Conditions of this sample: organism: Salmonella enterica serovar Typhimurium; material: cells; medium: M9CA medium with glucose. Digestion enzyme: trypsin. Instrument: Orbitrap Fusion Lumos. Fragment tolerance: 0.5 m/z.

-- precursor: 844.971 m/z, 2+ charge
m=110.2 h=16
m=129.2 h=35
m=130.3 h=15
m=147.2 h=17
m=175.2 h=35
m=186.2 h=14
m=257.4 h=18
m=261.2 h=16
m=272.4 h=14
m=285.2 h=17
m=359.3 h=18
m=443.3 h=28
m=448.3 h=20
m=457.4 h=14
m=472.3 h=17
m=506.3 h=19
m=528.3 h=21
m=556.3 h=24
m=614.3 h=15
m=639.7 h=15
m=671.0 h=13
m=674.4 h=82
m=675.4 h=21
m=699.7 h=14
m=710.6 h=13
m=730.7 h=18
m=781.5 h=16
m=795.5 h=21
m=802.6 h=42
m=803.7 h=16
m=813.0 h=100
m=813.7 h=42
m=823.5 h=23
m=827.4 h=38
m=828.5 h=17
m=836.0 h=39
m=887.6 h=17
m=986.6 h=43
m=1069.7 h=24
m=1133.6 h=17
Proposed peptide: KGVSALM(+15.99)ALKPETATR
How sure: very strong
Next best: -
Modifications: oxidation on M7 | Matched intensity: 43% | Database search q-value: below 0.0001 | Order not shown by the fragments: K1-G2, S4-A5, A8-L9, P11-E12, T13-T15
Fragment matches: 175.2 -> y1+; 448.3 -> y4+; 674.4 -> y6+; 802.6 -> y7+; 986.6 -> y9+; 1133.6 -> y10+; 186.2 -> b2+; 285.2 -> b3+; 443.3 -> b5+; 556.3 -> b6+; 887.6 -> b9+; 257.4 -> a3+; 836.0 -> prec-H2O++; 675.4 -> y6+ 13C; 803.7 -> y7+ 13C